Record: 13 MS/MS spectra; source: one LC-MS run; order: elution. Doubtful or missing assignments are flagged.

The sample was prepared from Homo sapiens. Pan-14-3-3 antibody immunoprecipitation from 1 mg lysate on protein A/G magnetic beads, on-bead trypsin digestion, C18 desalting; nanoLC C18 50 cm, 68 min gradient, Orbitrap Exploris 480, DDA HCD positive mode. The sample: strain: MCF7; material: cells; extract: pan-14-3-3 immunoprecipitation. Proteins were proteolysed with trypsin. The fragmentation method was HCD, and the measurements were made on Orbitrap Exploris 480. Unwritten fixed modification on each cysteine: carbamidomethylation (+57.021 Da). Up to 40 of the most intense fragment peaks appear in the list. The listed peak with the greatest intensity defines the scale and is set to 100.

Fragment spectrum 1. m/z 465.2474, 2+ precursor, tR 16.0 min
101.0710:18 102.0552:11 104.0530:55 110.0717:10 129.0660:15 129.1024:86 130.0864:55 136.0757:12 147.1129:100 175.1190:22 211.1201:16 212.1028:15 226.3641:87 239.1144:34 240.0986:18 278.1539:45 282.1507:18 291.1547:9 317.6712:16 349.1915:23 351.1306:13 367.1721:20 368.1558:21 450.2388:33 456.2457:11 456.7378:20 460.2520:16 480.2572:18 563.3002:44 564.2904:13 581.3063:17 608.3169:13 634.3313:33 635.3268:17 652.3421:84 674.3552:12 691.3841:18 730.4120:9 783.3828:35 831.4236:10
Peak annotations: -
Top hit: no reliable match

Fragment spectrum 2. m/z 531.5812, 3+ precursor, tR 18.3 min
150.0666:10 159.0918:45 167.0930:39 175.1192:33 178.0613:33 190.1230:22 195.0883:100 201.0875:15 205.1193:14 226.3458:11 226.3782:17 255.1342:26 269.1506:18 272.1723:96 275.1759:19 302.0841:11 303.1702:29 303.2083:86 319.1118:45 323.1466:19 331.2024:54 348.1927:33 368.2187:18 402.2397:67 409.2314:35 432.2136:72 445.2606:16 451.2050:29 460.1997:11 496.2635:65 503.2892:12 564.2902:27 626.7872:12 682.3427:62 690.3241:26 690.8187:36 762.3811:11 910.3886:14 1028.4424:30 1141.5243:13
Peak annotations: -
Top hit: unknown

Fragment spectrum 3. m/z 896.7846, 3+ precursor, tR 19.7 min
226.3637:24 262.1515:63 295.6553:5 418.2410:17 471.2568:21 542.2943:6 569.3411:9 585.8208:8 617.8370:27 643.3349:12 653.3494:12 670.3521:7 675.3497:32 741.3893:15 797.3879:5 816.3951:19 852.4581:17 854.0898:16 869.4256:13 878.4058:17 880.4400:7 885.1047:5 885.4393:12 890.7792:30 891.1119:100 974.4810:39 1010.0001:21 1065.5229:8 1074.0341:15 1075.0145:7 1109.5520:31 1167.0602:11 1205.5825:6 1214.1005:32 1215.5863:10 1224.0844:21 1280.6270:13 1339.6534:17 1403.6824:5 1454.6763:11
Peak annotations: -
Top hit: no reliable match

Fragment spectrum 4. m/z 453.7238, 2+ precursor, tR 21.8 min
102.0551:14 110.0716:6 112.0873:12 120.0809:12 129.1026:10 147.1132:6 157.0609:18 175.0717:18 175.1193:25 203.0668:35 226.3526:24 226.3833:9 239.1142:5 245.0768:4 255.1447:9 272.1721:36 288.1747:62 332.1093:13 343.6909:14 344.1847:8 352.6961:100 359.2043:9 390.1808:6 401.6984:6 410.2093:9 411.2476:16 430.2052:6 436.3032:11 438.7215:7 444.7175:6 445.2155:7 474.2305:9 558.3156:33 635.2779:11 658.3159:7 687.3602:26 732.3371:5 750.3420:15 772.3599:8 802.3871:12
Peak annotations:
mz,ion
175.1193,y1
272.1721,y2
288.1747,y4^2+
352.6961,y5^2+
410.2093,y6^2+
203.0668,b2
332.1093,b3
635.2779,b5
732.3371,b6
255.1447,y2-NH3
411.2476,y3-NH3
558.3156,y4-NH3
687.3602,y5-NH3
343.6909,y5-H2O^2+
344.1847,y5-NH3^2+
802.3871,y6-NH3
401.6984,y6-NH3^2+
175.0717,a2
444.7175,parent-H2O^2+
445.2155,parent-NH3^2+
245.0768,DE internal
102.0551,imm(E)
112.0873,imm(R-NH3)
120.0809,imm(F)
Top hit: SDEFRPR 0.98
Modified residues: none | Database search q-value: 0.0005

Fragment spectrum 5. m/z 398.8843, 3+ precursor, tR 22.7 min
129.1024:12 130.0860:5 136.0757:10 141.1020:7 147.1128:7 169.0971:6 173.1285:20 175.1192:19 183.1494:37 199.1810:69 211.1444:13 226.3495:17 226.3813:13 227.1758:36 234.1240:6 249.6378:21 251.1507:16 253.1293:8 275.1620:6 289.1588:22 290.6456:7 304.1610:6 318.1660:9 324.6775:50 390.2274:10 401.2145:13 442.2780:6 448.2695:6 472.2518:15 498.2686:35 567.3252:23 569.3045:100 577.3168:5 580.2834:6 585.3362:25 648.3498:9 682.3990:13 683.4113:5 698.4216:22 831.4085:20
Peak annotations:
mz,ion
147.1128,y1
831.4085,y7
227.1758,b2
129.1024,y1-H2O
130.0860,y1-NH3
199.1810,a2
Top hit: LLHPSLEEEK 0.30

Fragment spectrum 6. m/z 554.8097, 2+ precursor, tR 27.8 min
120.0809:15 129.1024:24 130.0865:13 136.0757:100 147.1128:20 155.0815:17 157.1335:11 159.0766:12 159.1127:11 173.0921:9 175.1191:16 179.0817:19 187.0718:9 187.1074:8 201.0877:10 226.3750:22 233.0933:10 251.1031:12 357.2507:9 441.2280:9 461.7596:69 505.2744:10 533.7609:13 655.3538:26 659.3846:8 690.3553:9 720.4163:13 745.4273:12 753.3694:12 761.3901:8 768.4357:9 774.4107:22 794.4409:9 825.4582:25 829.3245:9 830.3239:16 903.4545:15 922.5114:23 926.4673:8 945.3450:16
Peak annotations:
mz,ion
175.1191,y1
655.3538,y5
768.4357,y6
825.4582,y7
922.5114,y8
461.7596,y8^2+
505.2744,y9^2+
187.1074,b2
159.1127,a2
Top hit: VSPGLTIHER 0.99
Modified residues: none | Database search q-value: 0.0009

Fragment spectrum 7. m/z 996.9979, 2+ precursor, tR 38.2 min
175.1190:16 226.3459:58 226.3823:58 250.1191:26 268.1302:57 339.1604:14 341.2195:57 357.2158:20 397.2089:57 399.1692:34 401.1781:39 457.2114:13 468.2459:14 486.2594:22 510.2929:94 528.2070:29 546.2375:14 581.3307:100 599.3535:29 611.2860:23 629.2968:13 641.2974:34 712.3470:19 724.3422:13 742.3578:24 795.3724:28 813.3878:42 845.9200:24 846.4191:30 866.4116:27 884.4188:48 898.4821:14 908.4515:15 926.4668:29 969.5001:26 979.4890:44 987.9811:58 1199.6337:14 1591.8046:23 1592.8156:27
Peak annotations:
mz,ion
341.2195,y3
1199.6337,y12
845.9200,y17^2+
486.2594,b5
468.2459,b5-H2O
987.9811,parent-NH3^2+
846.4191,y17^2+ 13C
Top hit: TLSPSSGYSSQSGTPTLPPK at M+1 0.30

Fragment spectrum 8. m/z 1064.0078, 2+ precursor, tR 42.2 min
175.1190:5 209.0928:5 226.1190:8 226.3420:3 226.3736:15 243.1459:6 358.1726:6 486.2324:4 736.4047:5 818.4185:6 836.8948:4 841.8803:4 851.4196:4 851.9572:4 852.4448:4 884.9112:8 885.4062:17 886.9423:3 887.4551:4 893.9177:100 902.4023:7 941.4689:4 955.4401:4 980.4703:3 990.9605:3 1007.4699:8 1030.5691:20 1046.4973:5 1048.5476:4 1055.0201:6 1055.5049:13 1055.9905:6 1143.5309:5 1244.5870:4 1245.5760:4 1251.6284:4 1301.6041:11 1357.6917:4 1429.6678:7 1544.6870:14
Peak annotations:
mz,ion
902.4023,y15^2+
1007.4699,y17^2+
955.4401,b16^2+
990.9605,b17^2+
1055.5049,parent-NH3^2+
Top hit: IPLHN[Deamidated]EDAFQHGICFEAK 0.20 or IPLHNEDAFQ[Deamidated]HGICFEAK 0.05
These differ only in where the modification sits.

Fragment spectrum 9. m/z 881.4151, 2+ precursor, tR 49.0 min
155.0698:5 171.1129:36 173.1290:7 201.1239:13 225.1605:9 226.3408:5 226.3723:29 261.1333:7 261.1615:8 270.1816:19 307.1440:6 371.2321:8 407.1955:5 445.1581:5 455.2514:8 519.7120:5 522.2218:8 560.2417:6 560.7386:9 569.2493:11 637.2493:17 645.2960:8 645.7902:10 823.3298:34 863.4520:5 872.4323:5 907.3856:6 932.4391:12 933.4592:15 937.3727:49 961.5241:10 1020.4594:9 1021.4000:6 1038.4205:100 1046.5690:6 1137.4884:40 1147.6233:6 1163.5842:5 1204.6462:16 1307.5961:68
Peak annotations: -
Top hit: no confident match

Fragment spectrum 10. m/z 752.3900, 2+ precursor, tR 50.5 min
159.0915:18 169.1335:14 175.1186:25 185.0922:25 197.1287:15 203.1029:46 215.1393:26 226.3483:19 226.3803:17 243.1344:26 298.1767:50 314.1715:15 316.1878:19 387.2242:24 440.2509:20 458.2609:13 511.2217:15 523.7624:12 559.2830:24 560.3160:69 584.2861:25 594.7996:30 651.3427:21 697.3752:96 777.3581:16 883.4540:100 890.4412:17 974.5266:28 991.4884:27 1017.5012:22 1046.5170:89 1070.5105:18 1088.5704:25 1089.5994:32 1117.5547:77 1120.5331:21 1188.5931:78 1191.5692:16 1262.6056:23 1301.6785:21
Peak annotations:
mz,ion
175.1186,y1
560.3160,y5
697.3752,y6
883.4540,y7
1046.5170,y8
523.7624,y8^2+
1117.5547,y9
559.2830,y9^2+
1188.5931,y10
594.7996,y10^2+
1301.6785,y11
651.3427,y11^2+
203.1029,b2
316.1878,b3
387.2242,b4
458.2609,b5
185.0922,b2-H2O
298.1767,b3-H2O
440.2509,b5-H2O
197.1287,TI-H2O internal
215.1393,TI internal
159.0915,imm(W)
Top hit: TTIAAYWHGTQVR 0.99
Modified residues: none | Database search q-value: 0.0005

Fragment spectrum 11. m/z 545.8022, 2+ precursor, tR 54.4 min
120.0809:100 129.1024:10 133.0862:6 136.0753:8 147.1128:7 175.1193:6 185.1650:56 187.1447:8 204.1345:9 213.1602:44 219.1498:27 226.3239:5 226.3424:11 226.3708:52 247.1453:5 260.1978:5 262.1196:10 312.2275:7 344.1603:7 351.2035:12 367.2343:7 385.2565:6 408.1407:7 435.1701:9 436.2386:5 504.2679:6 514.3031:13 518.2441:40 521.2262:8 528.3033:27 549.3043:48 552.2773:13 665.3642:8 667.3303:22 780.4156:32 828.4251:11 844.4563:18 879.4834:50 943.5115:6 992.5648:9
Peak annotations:
mz,ion
147.1128,y1
204.1345,y2
351.2035,y3
549.3043,y5
844.4563,y8
247.1453,b2
344.1603,b3
129.1024,y1-H2O
219.1498,a2
120.0809,imm(F)
Top hit: FVN[Ammonia-loss]VVPTFGK 0.75

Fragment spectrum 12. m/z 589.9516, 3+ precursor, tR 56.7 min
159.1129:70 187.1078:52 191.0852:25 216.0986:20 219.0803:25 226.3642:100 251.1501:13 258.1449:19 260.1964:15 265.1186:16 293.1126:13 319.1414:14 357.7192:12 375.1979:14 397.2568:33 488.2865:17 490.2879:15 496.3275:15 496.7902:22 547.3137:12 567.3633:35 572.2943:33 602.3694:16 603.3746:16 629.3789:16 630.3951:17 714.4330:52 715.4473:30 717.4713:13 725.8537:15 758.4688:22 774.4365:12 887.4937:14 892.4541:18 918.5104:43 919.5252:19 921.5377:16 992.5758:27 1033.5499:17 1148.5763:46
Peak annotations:
mz,ion
260.1964,y2
397.2568,y3
496.3275,y4
567.3633,y5
714.4330,y6
357.7192,y6^2+
1033.5499,y9
1148.5763,y10
725.8537,y13^2+
187.1078,b2
159.1129,a2
191.0852,SM-CO internal
216.0986,SQ internal
219.0803,SM internal
251.1501,HL internal
Top hit: VSMSSQN[Deamidated]DGFFAVHLK 0.98
Modified residues: deamidation on N7 | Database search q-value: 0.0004

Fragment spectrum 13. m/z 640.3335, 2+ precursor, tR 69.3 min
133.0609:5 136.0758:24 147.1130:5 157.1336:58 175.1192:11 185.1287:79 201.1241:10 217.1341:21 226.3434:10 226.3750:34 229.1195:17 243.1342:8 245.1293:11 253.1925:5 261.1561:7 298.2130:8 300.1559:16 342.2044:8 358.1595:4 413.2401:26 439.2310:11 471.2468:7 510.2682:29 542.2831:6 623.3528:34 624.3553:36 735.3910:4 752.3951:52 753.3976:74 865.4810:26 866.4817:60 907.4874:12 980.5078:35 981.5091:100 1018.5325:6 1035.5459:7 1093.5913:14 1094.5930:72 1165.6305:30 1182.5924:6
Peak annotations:
mz,ion
147.1130,y1
261.1561,y2
907.4874,y8
1035.5459,y9
245.1293,b2
217.1341,a2
136.0758,imm(Y)
Top hit: PFQGAYLEINK 0.60